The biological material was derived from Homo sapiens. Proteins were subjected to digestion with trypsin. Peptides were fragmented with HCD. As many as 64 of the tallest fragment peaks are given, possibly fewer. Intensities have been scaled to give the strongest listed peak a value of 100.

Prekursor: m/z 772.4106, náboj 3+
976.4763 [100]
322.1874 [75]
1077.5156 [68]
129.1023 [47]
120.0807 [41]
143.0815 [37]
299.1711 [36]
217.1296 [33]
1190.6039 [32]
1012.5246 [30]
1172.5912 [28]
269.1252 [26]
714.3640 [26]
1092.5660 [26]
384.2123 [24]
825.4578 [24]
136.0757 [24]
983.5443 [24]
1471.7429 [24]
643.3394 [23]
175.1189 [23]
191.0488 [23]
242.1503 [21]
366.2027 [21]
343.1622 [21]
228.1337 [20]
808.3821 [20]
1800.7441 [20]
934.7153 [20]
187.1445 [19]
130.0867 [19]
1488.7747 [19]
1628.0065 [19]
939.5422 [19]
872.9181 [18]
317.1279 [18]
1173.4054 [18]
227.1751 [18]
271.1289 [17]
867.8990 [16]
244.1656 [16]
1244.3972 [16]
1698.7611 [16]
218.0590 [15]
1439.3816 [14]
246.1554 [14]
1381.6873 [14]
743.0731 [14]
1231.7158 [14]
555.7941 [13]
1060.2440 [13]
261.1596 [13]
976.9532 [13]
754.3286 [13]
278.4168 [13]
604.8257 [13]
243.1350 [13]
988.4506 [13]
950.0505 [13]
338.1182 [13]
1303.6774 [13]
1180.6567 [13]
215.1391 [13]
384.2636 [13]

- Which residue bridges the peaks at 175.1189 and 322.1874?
  Between the peaks lies a gap of 147.0685, matching phenylalanine (F), for which the residue mass is 147.0684.

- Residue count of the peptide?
  Number of residues: 20.

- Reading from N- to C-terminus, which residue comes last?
  Arginine (R)

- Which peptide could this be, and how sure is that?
  - [Carbamyl]-VGC[Carbamidomethyl]LQLINALITPAEELDFR (99%)

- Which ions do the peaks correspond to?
  976.48 is y8 | 322.19 is y2 | 1077.52 is y9 | 120.08 is Imm-F | 143.08 is b1 | 299.17 is INA internal | 1190.60 is y10 | 1012.52 is b9 | 1172.59 is y10-H2O | 714.36 is b6 | 1471.74 is y13-NH3 | 643.34 is y11-H2O++ | 175.12 is y1 | 808.38 is y6 | 1488.77 is y13 | 1303.68 is y11

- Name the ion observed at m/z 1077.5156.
  m/z: 1077.5156 | Ion: y9 | Description: the last 9 residues (TPAEELDFR), charge 1+

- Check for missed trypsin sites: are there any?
  No, none.

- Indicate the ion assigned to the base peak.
  m/z 976.4763 = y8; the last 8 residues (PAEELDFR), charge 1+.